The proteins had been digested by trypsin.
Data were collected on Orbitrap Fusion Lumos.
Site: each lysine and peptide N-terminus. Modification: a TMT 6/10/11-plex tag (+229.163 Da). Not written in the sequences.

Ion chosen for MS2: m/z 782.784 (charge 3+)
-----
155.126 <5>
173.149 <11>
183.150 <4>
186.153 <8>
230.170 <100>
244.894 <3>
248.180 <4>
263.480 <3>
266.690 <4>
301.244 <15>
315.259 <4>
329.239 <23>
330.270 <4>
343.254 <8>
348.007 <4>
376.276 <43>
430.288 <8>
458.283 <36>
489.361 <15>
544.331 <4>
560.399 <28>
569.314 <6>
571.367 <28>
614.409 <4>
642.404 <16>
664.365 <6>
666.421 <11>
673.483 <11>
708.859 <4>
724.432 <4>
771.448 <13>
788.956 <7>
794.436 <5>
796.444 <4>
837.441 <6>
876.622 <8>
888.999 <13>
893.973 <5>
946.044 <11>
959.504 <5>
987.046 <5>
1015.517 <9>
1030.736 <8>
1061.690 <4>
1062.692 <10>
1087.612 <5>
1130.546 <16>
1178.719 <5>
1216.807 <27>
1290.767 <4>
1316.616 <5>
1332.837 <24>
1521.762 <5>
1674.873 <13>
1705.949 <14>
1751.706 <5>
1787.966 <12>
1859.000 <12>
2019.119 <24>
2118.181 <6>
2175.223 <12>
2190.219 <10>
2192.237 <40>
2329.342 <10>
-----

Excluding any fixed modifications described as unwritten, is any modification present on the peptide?
Nope.

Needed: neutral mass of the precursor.
A neutral mass of 2345.330 Da follows from (m/z − 1.00728) × 3.

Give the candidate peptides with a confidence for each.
{"VELAEEDDGEKIAIK": 0.99}

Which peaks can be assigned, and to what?
230.17 [whole tag] | 301.24 [a1] | 329.24 [b1] | 376.28 [y1] | 430.29 [a2] | 458.28 [b2] | 489.36 [y2] | 544.33 [internal GEK] | 560.40 [y3] | 571.37 [b3] | 614.41 [a4] | 642.40 [b4] | 666.42 [y8^2] | 673.48 [y4] | 771.45 [b5] | 837.44 [b11^2] | 893.97 [b12^2] | 1015.52 [b7] | 1030.74 [y5] | 1130.55 [b8] | 1216.81 [y7] | 1316.62 [b10]